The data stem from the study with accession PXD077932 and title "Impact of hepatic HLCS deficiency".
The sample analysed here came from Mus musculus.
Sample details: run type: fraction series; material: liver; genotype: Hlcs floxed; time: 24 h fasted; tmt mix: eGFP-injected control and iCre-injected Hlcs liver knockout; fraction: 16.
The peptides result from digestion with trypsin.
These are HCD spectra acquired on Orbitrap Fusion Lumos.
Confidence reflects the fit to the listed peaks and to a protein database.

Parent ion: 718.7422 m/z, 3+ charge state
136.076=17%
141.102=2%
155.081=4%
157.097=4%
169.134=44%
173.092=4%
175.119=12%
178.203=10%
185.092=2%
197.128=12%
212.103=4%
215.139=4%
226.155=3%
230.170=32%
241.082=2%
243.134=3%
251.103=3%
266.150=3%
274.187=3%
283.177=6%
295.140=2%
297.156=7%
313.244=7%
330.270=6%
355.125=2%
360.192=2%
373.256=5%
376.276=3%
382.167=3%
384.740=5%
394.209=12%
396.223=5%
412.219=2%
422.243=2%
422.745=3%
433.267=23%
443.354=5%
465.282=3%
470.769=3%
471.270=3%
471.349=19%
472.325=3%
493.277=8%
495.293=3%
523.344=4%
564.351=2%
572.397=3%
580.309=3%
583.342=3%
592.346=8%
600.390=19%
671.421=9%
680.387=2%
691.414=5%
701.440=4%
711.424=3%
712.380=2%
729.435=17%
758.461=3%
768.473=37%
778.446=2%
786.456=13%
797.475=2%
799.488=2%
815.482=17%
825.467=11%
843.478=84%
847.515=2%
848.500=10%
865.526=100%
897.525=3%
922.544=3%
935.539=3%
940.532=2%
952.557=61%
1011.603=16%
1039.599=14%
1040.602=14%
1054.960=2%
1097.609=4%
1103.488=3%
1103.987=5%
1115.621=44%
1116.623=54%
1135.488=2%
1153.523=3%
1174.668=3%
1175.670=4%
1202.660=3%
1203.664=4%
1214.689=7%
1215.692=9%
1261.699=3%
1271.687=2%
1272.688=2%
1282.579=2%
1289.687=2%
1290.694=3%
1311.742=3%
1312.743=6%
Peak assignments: y1 (175.119); y2 (274.187); y3 (373.256); y4 (472.325); y6 (671.421); y7 (768.473); y7 2+ (384.740); y8 (865.526); y8 2+ (433.267); y9 (952.557); y10 (1115.621); y11 (1214.689); y12 (1311.742); b2 (471.349); b3 (600.390); b4 (729.435); b5 (786.456); b6 (843.478); b6 2+ (422.243); b7 (940.532); b7 2+ (470.769); b8 (1039.599); b9 (1202.660); b10 (1289.687); y8-NH3 (848.500); y9-NH3 (935.539); y10-H2O (1097.609); b4-H2O (711.424); b6-H2O (825.467); b10-H2O (1271.687); a1 (330.270); a2 (443.354); a3 (572.397); a4 (701.440); a5 (758.461); a6 (815.482); a8 (1011.603); a9 (1174.668); a10 (1261.699); internal-GP (155.081); internal-SP-CO (157.097); internal-PV-CO (169.134); internal-SP (185.092); internal-PV (197.128); internal-GGP (212.103); internal-LE-CO (215.139); internal-LE (243.134); internal-YS (251.103); internal-PPA (266.150); internal-PAQ (297.156); internal-PVY (360.192); internal-PPAQ (394.209); internal-PAQV (396.223); internal-PPAQV (493.277); internal-PAQVV (495.293); internal-PPAQVV (592.346); immonium Y (136.076); tag ion (230.170); b7 2+ isotope (471.270); b8 isotope (1040.602); y10 isotope (1116.623); a9 isotope (1175.670); b9 isotope (1203.664); y11 isotope (1215.692); b10-H2O isotope (1272.688)
Peptide call: K[TMT6plex]LEEGGPVYSPPAQVVVR [confident]
Precursor error: +0.0 ppm; Matched intensity: 88%; Organism: Mus musculus; Observed mass: 2153.205 Da; Order not shown by the fragments: K1-L2, A13-Q14